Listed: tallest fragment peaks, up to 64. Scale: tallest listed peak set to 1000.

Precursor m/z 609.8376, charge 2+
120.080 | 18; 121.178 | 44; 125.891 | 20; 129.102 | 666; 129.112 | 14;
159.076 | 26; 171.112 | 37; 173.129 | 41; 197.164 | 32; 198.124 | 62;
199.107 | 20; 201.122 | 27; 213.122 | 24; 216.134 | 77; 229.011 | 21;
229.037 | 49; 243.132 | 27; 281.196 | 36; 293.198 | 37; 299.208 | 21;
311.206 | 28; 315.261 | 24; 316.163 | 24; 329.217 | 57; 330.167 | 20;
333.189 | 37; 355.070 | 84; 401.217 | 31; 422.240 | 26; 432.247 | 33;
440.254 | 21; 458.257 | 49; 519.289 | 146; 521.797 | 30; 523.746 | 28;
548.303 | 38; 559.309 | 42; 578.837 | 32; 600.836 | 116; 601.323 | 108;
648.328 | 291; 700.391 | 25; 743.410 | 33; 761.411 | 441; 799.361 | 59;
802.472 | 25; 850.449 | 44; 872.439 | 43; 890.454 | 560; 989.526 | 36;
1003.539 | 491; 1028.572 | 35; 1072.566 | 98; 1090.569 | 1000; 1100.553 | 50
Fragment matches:
y3+	333.189
y5+	519.289
y6+	648.328
y7+	761.411
y8+	890.454
y9+	1003.539
y10+	1090.569
b2+	216.134
b3+	329.217
b4+	458.257
b6+	700.391
b9++	521.797
y2-H2O+	159.076
y3-NH3+	316.163
y8-H2O+	872.439
y10-H2O+	1072.566
b2-H2O+	198.124
b2-NH3+	199.107
b3-H2O+	311.206
b4-H2O+	440.254
prec-H2O++	600.836
prec-NH3++	601.323
internal SI-CO	173.129
internal SI	201.122
internal IE	243.132
internal SIE	330.167
imm(R)	129.112
Peptide: KSIELESVRGT (0.99)
Modified residues: none; Monoisotopic mass: 1217.6616 Da; Share of listed intensity explained: 70%; Bond coverage: 8 of 10; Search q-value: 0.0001; Taxon: Homo sapiens; Neutral mass: 1217.661 Da; Residues whose order the peaks leave open: S7-V8, G10-T11

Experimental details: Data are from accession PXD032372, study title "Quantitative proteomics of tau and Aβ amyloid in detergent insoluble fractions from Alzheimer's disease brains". Sample origin: Homo sapiens. Experimental condition: material: frontal cortex; clinical group: Alzheimer's disease. Proteins were cut into peptides with Lys-N. Fragmentation by HCD; spectra measured on Orbitrap Eclipse.